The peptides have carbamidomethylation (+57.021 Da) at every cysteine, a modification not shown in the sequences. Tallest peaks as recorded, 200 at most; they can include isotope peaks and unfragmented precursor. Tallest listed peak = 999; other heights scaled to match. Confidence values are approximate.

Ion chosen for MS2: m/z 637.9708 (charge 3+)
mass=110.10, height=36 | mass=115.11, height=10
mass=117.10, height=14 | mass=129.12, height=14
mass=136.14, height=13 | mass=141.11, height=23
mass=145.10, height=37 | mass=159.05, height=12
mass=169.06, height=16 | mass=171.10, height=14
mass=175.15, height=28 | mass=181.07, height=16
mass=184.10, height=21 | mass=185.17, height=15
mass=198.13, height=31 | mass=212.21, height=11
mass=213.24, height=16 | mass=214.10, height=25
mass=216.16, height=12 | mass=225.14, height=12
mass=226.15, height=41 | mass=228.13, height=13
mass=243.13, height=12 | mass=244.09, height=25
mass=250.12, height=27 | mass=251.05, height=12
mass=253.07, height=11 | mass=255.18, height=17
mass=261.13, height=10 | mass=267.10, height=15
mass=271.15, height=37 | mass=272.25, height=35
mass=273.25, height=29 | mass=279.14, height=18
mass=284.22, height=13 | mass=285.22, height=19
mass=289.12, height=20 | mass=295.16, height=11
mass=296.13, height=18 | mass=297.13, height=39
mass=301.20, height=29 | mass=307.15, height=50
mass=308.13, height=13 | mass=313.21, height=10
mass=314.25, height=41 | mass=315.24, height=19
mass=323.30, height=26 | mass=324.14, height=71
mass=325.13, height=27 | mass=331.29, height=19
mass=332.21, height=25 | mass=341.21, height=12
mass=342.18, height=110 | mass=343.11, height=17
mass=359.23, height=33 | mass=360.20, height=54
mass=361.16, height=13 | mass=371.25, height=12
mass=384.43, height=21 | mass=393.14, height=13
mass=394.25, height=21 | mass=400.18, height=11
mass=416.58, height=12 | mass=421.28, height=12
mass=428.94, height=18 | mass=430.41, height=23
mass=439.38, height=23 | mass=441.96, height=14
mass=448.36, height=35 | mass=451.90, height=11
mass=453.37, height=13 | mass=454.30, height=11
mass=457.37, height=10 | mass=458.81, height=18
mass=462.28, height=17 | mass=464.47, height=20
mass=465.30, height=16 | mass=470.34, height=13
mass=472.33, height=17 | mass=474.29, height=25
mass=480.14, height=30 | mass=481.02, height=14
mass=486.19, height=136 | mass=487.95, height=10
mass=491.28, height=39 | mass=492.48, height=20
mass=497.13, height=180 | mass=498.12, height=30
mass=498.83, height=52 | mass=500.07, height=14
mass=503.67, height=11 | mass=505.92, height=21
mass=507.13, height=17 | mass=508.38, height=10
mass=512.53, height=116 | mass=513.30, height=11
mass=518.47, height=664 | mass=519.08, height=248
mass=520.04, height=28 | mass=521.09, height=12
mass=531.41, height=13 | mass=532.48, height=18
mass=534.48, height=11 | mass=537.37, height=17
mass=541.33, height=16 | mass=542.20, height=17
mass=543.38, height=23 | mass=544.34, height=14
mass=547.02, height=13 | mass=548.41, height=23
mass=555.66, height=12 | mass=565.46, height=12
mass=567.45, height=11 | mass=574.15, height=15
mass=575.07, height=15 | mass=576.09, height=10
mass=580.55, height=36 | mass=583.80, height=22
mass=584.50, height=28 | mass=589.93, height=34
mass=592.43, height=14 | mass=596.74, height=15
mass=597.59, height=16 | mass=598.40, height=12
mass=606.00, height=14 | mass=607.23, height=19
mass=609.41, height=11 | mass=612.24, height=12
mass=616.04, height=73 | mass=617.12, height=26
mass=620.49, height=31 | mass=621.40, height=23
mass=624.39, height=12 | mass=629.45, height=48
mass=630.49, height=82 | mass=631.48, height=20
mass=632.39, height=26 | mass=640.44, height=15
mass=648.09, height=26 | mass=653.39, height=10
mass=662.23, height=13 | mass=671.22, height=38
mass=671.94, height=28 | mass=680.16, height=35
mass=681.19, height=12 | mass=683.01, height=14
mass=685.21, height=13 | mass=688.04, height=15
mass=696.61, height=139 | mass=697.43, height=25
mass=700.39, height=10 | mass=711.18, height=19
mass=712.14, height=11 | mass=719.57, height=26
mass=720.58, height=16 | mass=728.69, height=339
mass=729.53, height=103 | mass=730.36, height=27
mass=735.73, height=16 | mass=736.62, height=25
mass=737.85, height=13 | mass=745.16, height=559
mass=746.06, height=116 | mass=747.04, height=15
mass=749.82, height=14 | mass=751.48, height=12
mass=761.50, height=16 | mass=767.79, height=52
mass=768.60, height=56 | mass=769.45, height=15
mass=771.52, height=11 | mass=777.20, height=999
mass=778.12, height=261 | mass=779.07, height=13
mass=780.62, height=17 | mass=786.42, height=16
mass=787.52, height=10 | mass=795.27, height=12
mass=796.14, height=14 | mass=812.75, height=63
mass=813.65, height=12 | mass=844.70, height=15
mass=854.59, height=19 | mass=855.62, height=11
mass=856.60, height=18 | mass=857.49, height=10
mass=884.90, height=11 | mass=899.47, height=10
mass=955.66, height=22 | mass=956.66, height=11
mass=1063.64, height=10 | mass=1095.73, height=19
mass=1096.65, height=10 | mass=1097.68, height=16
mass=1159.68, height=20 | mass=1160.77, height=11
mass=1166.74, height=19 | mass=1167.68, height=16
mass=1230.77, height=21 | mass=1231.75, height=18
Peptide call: GSGSAPPQAGM[Oxidation]TSHSALSPR, 99%
Modifications: oxidation on M11 | Molecular formula: C77H126N26O29S | Calculated monoisotopic mass: 1910.8905 Da | Precursor mass error: +0.1 ppm | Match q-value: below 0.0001 | From protein: Palmitoyltransferase (TGME49_278850, A0A125YWM0) | Location: 37-56 | Organism: Toxoplasma gondii | Observed mass: 1910.891 Da | Stretches of unproven order: G1-S2, G3-S4, G10-M11, T12-H14, A16-L17, S18-P19
Assigned peaks: 110.10 -> imm(H), 145.10 -> b2, 175.15 -> y1, 289.12 -> b4, 342.18 -> b5-H2O or y3-NH3, 359.23 -> y3, 360.20 -> b5, 361.16 -> b5 isotope, 439.38 -> b6-H2O, 486.19 -> y14+++, 512.53 -> y15-H2O+++, 518.47 -> y15+++, 543.38 -> y5, 580.55 -> y11++, 616.04 -> y12++, 630.49 -> y6, 631.48 -> y6 isotope, 680.16 -> y13++, 728.69 -> y14++, 777.20 -> y15++, 955.66 -> y9, 956.66 -> y9 isotope, 1159.68 -> y11, 1160.77 -> y11 isotope, 1230.77 -> y12, 1231.75 -> y12 isotope

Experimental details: Material from Toxoplasma gondii was analysed. Protease used: trypsin. Spectra from Orbitrap Eclipse. Expect fragment mass errors of up to 0.5 m/z.